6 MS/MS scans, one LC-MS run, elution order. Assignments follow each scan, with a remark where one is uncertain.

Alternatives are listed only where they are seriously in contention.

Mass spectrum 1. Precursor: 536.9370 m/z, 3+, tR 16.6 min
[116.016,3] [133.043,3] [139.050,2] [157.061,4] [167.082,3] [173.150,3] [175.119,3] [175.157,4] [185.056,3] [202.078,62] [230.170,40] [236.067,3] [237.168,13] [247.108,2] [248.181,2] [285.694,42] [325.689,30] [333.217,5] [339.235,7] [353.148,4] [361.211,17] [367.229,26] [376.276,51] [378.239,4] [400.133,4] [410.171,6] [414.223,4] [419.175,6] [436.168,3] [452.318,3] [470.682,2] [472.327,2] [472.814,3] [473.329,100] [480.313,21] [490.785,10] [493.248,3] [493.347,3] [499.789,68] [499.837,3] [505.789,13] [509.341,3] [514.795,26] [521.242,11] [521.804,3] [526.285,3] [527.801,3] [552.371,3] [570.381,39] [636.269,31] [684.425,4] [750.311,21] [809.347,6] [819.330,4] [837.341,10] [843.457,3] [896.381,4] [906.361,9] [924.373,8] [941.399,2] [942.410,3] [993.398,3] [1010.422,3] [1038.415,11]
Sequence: (+229.16)-MC(+57.02)DNSSNPPK(+229.16) selected as M+1 - 0.99
Calculated monoisotopic mass: 1606.7849 Da | Matched intensity: 55% | Backbone bonds with an ion: 9 of 9 | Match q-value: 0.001 | Measured neutral mass: 1607.789 Da (M+1 peak)
Peak labels:
[116.016,3](?) [133.043,3](C(cam) immonium) [139.050,2](?) [157.061,4](?) [167.082,3](?) [173.150,3](?) [175.119,3](?) [175.157,4](?) [185.056,3](?) [202.078,62](?) [230.170,40](whole tag) [236.067,3](?) [237.168,13](y2++) [247.108,2](?) [248.181,2](?) [285.694,42](y3++) [325.689,30](?) [333.217,5](a1) [339.235,7](?) [353.148,4](?) [361.211,17](b1) [367.229,26](?) [376.276,51](y1) [378.239,4](?) [400.133,4](?) [410.171,6](?) [414.223,4](?) [419.175,6](?) [436.168,3](?) [452.318,3](?) [470.682,2](?) [472.327,2](?) [472.814,3](?) [473.329,100](y2) [480.313,21](?) [490.785,10](?) [493.248,3](a2) [493.347,3](?) [499.789,68](?) [499.837,3](?) [505.789,13](?) [509.341,3](?) [514.795,26](?) [521.242,11](b2) [521.804,3](?) [526.285,3](?) [527.801,3](?) [552.371,3](y3-H2O) [570.381,39](y3) [636.269,31](b3) [684.425,4](y4) [750.311,21](b4) [809.347,6](a5) [819.330,4](b5-H2O) [837.341,10](b5) [843.457,3](?) [896.381,4](a6) [906.361,9](b6-H2O) [924.373,8](b6) [941.399,2](?) [942.410,3](?) [993.398,3](?) [1010.422,3](a7) [1038.415,11](b7)

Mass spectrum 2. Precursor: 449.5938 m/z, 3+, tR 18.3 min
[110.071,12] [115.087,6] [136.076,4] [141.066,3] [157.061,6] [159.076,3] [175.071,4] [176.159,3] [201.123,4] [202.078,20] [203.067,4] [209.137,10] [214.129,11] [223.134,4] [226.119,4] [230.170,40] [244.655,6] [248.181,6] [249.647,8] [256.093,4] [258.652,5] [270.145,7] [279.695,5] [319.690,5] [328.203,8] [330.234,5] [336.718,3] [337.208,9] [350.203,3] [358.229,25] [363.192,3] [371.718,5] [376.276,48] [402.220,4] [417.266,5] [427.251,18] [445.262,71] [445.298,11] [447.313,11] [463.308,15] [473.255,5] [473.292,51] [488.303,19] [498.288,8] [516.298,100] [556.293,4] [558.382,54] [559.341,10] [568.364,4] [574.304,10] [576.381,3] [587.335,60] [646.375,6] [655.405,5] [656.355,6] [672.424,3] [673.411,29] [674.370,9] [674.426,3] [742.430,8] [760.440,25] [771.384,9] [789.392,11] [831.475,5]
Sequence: (+229.16)-QSAASDLS(-18.01)K(+229.16) - 0.45
Measured neutral mass: 1345.760 Da
Peak labels:
[110.071,12](?) [115.087,6](?) [136.076,4](?) [141.066,3](int SA-H2O) [157.061,6](?) [159.076,3](int SA) [175.071,4](int SD-CO) [176.159,3](?) [201.123,4](?) [202.078,20](?) [203.067,4](int SD) [209.137,10](?) [214.129,11](?) [223.134,4](?) [226.119,4](?) [230.170,40](whole tag) [244.655,6](?) [248.181,6](?) [249.647,8](?) [256.093,4](?) [258.652,5](?) [270.145,7](?) [279.695,5](y3++) [319.690,5](?) [328.203,8](y4-H2O++) [330.234,5](a1) [336.718,3](?) [337.208,9](y4++) [350.203,3](?) [358.229,25](b1) [363.192,3](?) [371.718,5](y5-H2O++) [376.276,48](y1) [402.220,4](?) [417.266,5](a2) [427.251,18](b2-H2O) [445.262,71](b2) [445.298,11](y2) [447.313,11](?) [463.308,15](?) [473.255,5](?) [473.292,51](?) [488.303,19](a3) [498.288,8](b3-H2O) [516.298,100](b3) [556.293,4](?) [558.382,54](y3) [559.341,10](a4) [568.364,4](?) [574.304,10](?) [576.381,3](?) [587.335,60](b4) [646.375,6](a5) [655.405,5](y4-H2O) [656.355,6](b5-H2O) [672.424,3](?) [673.411,29](y4) [674.370,9](b5) [674.426,3](?) [742.430,8](y5-H2O) [760.440,25](y5) [771.384,9](b6-H2O) [789.392,11](b6) [831.475,5](y6)

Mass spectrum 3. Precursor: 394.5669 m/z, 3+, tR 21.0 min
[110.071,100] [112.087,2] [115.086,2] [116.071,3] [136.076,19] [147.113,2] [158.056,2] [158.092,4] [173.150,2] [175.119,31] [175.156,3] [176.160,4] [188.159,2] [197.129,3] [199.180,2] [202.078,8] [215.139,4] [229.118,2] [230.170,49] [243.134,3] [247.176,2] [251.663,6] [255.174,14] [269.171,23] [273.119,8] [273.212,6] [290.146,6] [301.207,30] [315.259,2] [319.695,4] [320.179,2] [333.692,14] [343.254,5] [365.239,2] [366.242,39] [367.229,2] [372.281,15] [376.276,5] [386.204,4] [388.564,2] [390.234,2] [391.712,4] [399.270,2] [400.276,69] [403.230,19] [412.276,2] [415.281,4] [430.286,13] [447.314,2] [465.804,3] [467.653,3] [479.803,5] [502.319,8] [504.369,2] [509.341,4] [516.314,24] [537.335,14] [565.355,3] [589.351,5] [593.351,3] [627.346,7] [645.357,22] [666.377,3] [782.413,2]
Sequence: (+229.16)-AVHELLDR - 0.99
Calculated monoisotopic mass: 1180.6767 Da | Matched intensity: 72% | Backbone bonds with an ion: 7 of 7 | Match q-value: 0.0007 | Measured neutral mass: 1180.679 Da
Peak labels:
[110.071,100](H immonium) [112.087,2](R-NH3 immonium) [115.086,2](?) [116.071,3](?) [136.076,19](?) [147.113,2](?) [158.056,2](?) [158.092,4](y1-NH3) [173.150,2](?) [175.119,31](y1) [175.156,3](?) [176.160,4](?) [188.159,2](?) [197.129,3](?) [199.180,2](?) [202.078,8](?) [215.139,4](int EL-CO) [229.118,2](int LD) [230.170,49](whole tag) [243.134,3](int EL) [247.176,2](?) [251.663,6](?) [255.174,14](?) [269.171,23](b3++) [273.119,8](y2-NH3) [273.212,6](a1) [290.146,6](y2) [301.207,30](b1) [315.259,2](?) [319.695,4](?) [320.179,2](?) [333.692,14](b4++) [343.254,5](?) [365.239,2](?) [366.242,39](?) [367.229,2](?) [372.281,15](a2) [376.276,5](?) [386.204,4](y3-NH3) [388.564,2](precursor-H2O+++) [390.234,2](b5++) [391.712,4](y6++) [399.270,2](?) [400.276,69](b2) [403.230,19](y3) [412.276,2](?) [415.281,4](?) [430.286,13](?) [447.314,2](?) [465.804,3](?) [467.653,3](?) [479.803,5](?) [502.319,8](?) [504.369,2](?) [509.341,4](a3) [516.314,24](y4) [537.335,14](b3) [565.355,3](?) [589.351,5](?) [593.351,3](?) [627.346,7](y5-H2O) [645.357,22](y5) [666.377,3](b4) [782.413,2](y6)

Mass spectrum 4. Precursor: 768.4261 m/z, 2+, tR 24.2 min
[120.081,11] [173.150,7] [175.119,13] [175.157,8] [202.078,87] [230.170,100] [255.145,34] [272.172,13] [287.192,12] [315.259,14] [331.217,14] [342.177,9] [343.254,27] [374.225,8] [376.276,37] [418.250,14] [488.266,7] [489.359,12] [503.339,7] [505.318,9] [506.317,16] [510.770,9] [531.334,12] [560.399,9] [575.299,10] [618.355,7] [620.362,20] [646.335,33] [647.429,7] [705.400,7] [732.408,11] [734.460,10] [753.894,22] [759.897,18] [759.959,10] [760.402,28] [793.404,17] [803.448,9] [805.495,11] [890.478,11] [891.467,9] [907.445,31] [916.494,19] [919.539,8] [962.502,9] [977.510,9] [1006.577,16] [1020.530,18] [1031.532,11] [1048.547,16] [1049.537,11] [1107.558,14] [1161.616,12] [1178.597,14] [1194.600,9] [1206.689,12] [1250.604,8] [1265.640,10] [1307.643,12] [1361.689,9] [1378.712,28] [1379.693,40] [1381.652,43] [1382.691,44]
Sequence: (+229.16)-LYNPNAEEK(+229.16) - 0.80
Measured neutral mass: 1534.838 Da
Peak labels:
[120.081,11](?) [173.150,7](?) [175.119,13](?) [175.157,8](?) [202.078,87](?) [230.170,100](whole tag) [255.145,34](?) [272.172,13](?) [287.192,12](?) [315.259,14](a1) [331.217,14](?) [342.177,9](?) [343.254,27](b1) [374.225,8](?) [376.276,37](y1) [418.250,14](?) [488.266,7](?) [489.359,12](?) [503.339,7](?) [505.318,9](y2) [506.317,16](b2) [510.770,9](?) [531.334,12](?) [560.399,9](?) [575.299,10](?) [618.355,7](?) [620.362,20](b3) [646.335,33](?) [647.429,7](?) [705.400,7](y4) [732.408,11](?) [734.460,10](?) [753.894,22](?) [759.897,18](?) [759.959,10](?) [760.402,28](?) [793.404,17](?) [803.448,9](?) [805.495,11](?) [890.478,11](?) [891.467,9](?) [907.445,31](?) [916.494,19](y6) [919.539,8](?) [962.502,9](?) [977.510,9](?) [1006.577,16](?) [1020.530,18](?) [1031.532,11](b7) [1048.547,16](?) [1049.537,11](?) [1107.558,14](?) [1161.616,12](?) [1178.597,14](?) [1194.600,9](?) [1206.689,12](?) [1250.604,8](?) [1265.640,10](?) [1307.643,12](?) [1361.689,9](?) [1378.712,28](?) [1379.693,40](?) [1381.652,43](?) [1382.691,44](?)

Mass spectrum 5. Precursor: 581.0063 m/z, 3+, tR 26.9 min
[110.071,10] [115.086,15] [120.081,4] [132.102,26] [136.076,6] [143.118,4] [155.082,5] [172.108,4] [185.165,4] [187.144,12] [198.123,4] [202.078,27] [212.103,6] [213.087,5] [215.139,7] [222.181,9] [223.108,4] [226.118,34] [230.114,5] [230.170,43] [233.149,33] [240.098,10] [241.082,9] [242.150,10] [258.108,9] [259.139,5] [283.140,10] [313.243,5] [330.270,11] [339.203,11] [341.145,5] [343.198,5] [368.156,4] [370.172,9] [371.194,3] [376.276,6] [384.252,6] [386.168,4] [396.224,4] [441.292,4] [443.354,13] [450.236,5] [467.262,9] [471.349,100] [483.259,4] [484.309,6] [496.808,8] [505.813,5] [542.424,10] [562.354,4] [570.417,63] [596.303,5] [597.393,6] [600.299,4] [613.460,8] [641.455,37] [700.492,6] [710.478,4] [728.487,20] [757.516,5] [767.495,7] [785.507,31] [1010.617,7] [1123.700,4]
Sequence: K(+229.16)LVASGPQLQEQTI - 0.98
Calculated monoisotopic mass: 1739.9984 Da | Matched intensity: 79% | Backbone bonds with an ion: 9 of 13 | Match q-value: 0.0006 | Measured neutral mass: 1739.997 Da
Peak labels:
[110.071,10](?) [115.086,15](?) [120.081,4](?) [132.102,26](y1) [136.076,6](?) [143.118,4](?) [155.082,5](int GP) [172.108,4](?) [185.165,4](?) [187.144,12](?) [198.123,4](int PQ-CO) [202.078,27](?) [212.103,6](int QT-H2O) [213.087,5](?) [215.139,7](y2-H2O) [222.181,9](?) [223.108,4](?) [226.118,34](int PQ) [230.114,5](int QT) [230.170,43](whole tag) [233.149,33](y2) [240.098,10](int QE-H2O) [241.082,9](?) [242.150,10](int QL) [258.108,9](int QE) [259.139,5](?) [283.140,10](int GPQ) [313.243,5](?) [330.270,11](a1) [339.203,11](int PQL) [341.145,5](?) [343.198,5](y3-H2O) [368.156,4](int QEQ-H2O) [370.172,9](int SGPQ) [371.194,3](int LQE) [376.276,6](?) [384.252,6](b6-H2O++) [386.168,4](int QEQ) [396.224,4](int GPQL) [441.292,4](?) [443.354,13](a2) [450.236,5](?) [467.262,9](int PQLQ) [471.349,100](b2) [483.259,4](?) [484.309,6](?) [496.808,8](b8-H2O++) [505.813,5](b8++) [542.424,10](a3) [562.354,4](b9++) [570.417,63](b3) [596.303,5](int PQLQE) [597.393,6](?) [600.299,4](y5-H2O) [613.460,8](a4) [641.455,37](b4) [700.492,6](a5) [710.478,4](b5-H2O) [728.487,20](b5) [757.516,5](a6) [767.495,7](b6-H2O) [785.507,31](b6) [1010.617,7](b8) [1123.700,4](b9)

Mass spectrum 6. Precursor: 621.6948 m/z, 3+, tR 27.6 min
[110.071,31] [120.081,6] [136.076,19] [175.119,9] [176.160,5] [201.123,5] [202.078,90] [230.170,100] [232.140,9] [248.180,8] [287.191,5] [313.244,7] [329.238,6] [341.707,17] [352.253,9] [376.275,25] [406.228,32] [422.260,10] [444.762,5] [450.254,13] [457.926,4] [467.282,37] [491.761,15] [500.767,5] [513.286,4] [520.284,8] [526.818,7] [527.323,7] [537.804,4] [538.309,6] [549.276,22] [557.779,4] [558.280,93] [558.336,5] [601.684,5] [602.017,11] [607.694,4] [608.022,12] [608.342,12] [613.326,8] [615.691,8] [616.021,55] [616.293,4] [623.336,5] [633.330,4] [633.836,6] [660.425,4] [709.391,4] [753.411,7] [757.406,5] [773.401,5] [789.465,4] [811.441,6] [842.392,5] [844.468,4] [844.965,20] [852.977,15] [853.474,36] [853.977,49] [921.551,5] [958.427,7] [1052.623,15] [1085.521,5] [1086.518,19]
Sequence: (+229.16)-VIRPEIDEVNAK(+229.16) plus a sodium ion in place of a proton (+21.982 Da), site not determined - 0.35
Measured neutral mass: 1862.063 Da
Peak labels:
[110.071,31](?) [120.081,6](?) [136.076,19](?) [175.119,9](?) [176.160,5](?) [201.123,5](?) [202.078,90](?) [230.170,100](whole tag) [232.140,9](?) [248.180,8](?) [287.191,5](?) [313.244,7](?) [329.238,6](b1) [341.707,17](?) [352.253,9](?) [376.275,25](y1) [406.228,32](y5++) [422.260,10](?) [444.762,5](?) [450.254,13](?) [457.926,4](?) [467.282,37](?) [491.761,15](?) [500.767,5](?) [513.286,4](?) [520.284,8](y7++) [526.818,7](b7++) [527.323,7](b7++ iso1) [537.804,4](?) [538.309,6](?) [549.276,22](?) [557.779,4](?) [558.280,93](?) [558.336,5](?) [601.684,5](?) [602.017,11](?) [607.694,4](?) [608.022,12](?) [608.342,12](?) [613.326,8](?) [615.691,8](precursor-H2O+++) [616.021,55](precursor-NH3+++) [616.293,4](?) [623.336,5](?) [633.330,4](y9++) [633.836,6](y9++ iso1) [660.425,4](y4) [709.391,4](?) [753.411,7](?) [757.406,5](?) [773.401,5](?) [789.465,4](?) [811.441,6](y5) [842.392,5](?) [844.468,4](?) [844.965,20](?) [852.977,15](?) [853.474,36](?) [853.977,49](?) [921.551,5](?) [958.427,7](?) [1052.623,15](b7) [1085.521,5](?) [1086.518,19](?)

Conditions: Species sampled: Chryseobacterium sp. P567. The proteins underwent trypsin digestion. Mass spectrometer Orbitrap Exploris 480, fragmentation HCD.